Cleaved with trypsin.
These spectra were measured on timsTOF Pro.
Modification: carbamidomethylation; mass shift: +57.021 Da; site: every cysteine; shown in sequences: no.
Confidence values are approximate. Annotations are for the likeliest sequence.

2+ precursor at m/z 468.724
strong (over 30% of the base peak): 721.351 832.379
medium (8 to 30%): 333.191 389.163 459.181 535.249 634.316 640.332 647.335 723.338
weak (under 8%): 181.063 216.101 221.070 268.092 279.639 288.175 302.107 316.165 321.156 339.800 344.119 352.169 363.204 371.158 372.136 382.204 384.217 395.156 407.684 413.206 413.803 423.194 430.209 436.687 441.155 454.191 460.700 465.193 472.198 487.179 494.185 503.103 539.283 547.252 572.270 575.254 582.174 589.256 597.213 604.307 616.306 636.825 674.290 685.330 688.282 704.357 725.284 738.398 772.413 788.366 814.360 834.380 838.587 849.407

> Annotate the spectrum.
333.191 y2 +WK | 535.249 y4 +SD | 634.316 y5 +V | 721.351 y6 +S | 849.407 y7 +Q | 316.165 y2-NH3 | 430.209 y3-H2O | 616.306 y5-H2O | 352.169 y6-H2O²⁺ | 832.379 y7-NH3 | 472.198 b5-NH3 | 389.163 internal-SVSD

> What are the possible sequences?
SQSVSDWK
Certainty: 99%

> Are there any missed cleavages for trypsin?
Missed sites: 0.

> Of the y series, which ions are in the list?
y2, y4, y5, y6 and y7.

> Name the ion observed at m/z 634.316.
The peak at m/z 634.316 is y5: the last 5 residues (VSDWK), charge 1+.